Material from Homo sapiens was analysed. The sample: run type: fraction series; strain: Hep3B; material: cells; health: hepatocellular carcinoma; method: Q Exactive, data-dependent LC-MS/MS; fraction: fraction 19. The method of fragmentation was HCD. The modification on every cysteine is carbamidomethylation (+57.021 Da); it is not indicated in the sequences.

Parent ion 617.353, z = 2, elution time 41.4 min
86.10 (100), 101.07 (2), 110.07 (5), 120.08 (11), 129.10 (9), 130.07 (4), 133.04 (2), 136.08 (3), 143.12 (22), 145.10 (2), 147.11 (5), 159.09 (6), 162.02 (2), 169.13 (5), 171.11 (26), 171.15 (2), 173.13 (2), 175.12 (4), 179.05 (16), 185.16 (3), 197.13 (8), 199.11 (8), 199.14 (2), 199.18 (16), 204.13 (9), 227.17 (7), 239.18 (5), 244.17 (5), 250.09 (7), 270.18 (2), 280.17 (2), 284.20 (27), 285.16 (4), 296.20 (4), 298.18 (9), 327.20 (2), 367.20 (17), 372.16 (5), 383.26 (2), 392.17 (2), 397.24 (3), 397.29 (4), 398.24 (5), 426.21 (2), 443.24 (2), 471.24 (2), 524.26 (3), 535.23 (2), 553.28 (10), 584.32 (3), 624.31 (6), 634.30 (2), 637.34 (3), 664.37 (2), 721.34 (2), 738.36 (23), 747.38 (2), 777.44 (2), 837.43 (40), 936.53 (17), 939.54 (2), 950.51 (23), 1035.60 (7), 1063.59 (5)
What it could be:
1) GLIIVNAWYGK, 0.99
Explained intensity: 57%; Taxon: Homo sapiens; Order not fixed by the main ion series: G1-L2, I4-N6
Fragment ions: 86.10: imm L/I, 284.20: b3, 171.11: b2, 950.51: y8, 143.12: a2, 367.20: y3, 199.18: int(LI-28), 553.28: y4, 204.13: y2, 129.10: y1-18, 227.17: int(LI), 159.09: imm W, 624.31: y5, 398.24: int(IVNA), 1063.59: y9, 147.11: y1, 372.16: int(NAW), 285.16: int(VNA), 136.08: imm Y, 471.24: int(VNAW), 535.23: int(NAWY), 721.34: y6-17, 327.20: int(IVN)